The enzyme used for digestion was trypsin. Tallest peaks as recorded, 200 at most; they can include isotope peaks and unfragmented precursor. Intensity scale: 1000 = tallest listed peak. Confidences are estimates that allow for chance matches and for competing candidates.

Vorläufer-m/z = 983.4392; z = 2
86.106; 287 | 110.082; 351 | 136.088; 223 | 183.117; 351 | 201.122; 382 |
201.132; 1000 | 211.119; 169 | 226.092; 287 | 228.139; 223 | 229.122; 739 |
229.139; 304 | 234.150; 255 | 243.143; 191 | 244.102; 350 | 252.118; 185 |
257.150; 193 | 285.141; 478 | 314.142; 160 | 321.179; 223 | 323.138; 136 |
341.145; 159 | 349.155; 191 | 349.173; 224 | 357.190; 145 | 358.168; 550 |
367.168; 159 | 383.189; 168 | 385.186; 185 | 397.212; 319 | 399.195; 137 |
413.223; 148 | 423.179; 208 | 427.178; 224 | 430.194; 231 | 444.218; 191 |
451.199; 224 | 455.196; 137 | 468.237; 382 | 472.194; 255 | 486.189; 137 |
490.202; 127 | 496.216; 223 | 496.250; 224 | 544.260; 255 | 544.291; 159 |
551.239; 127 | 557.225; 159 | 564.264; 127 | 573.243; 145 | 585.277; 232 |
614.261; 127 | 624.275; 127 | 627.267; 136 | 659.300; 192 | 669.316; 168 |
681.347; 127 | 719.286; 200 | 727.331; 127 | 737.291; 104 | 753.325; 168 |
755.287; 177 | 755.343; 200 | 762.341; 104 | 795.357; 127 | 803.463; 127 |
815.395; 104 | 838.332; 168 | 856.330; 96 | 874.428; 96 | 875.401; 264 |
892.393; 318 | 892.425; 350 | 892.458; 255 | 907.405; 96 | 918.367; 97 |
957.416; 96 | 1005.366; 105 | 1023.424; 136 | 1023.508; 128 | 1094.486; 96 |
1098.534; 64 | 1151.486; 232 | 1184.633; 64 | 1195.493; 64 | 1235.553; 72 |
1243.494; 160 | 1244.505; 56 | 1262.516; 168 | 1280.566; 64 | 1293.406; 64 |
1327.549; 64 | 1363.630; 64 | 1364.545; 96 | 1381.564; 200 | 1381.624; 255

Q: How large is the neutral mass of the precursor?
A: 1964.864 Da, which is the difference m/z − 1.00728 multiplied by 2.

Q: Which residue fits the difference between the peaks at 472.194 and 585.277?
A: Measured gap 113.083 versus residue mass 113.084: a match to leucine or isoleucine (L/I).

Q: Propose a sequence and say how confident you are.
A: DLENLTEGAMPNHFYSK - 99%

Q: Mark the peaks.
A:
b2	229.122
b3	358.168
a2	201.122
y7	892.425
y3	397.212
y7-NH3	875.401
y2	234.150
b4	472.194
y12	1381.624
b5	585.277
y10	1151.486
internal PNHFY	659.300
a4	444.218
b6-NH3	669.316
y11-H2O	1262.516
y4	544.291
b4-NH3	455.196
y8	1023.508
y5	681.347
y6	795.357
b7	815.395
y7-H2O	874.428
y9	1094.486
y12-NH3	1364.545
y11	1280.566
y12-H2O	1363.630

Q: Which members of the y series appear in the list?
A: y2, y3, y4, y5, y6, y7, y8, y9, y10, y11 and y12.

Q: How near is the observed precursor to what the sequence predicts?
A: From the calculated m/z, 983.4542, an error of -15.2 ppm follows.

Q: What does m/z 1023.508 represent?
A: m/z 1023.508 is identified as y8, representing the last 8 residues (MPNHFYSK), charge 1+.

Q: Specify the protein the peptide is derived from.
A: Cytosine-specific methyltransferase (DD751_07135, A0A496H221, Helicobacter pylori), residues 202 to 218; it is shared, with other genes numbering 2.